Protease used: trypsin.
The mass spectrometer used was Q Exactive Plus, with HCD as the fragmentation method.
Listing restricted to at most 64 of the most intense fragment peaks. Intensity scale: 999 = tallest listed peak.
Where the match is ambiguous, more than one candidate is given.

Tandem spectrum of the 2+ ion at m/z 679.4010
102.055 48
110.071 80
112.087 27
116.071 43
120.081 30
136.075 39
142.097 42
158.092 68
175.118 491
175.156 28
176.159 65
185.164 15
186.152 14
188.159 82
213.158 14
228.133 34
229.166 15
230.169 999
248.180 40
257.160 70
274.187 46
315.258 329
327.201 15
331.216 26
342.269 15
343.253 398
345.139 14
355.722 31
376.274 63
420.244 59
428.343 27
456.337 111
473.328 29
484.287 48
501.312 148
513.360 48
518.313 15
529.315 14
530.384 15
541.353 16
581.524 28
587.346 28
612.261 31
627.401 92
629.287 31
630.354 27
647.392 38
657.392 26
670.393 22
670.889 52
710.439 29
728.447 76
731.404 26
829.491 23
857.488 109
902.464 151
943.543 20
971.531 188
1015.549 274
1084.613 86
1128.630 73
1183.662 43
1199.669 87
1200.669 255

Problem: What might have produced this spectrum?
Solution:
1. (+229.16)-IIGNTENLVR | 99%

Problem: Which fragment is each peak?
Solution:
m/z 102.055: immonium E
m/z 112.087: immonium R-NH3
m/z 158.092: y1-NH3
m/z 175.118: y1
m/z 185.164: internal LV-CO
m/z 213.158: internal LV
m/z 228.133: internal NL
m/z 230.169: intact tag
m/z 257.160: y2-NH3
m/z 274.187: y2
m/z 315.258: a1
m/z 327.201: internal NLV
m/z 343.253: b1
m/z 345.139: internal NTE
m/z 428.343: a2
m/z 456.337: b2
m/z 484.287: y4-NH3
m/z 501.312: y4
m/z 513.360: b3
m/z 627.401: b4
m/z 630.354: y5
m/z 670.393: precursor-H2O 2+
m/z 670.889: precursor-NH3 2+
m/z 710.439: b5-H2O
m/z 728.447: b5
m/z 731.404: y6
m/z 829.491: a6
m/z 857.488: b6
m/z 902.464: y8
m/z 943.543: a7
m/z 971.531: b7
m/z 1015.549: y9
m/z 1084.613: b8

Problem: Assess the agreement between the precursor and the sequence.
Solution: Theoretical m/z 679.4037; mass error -3.9 ppm.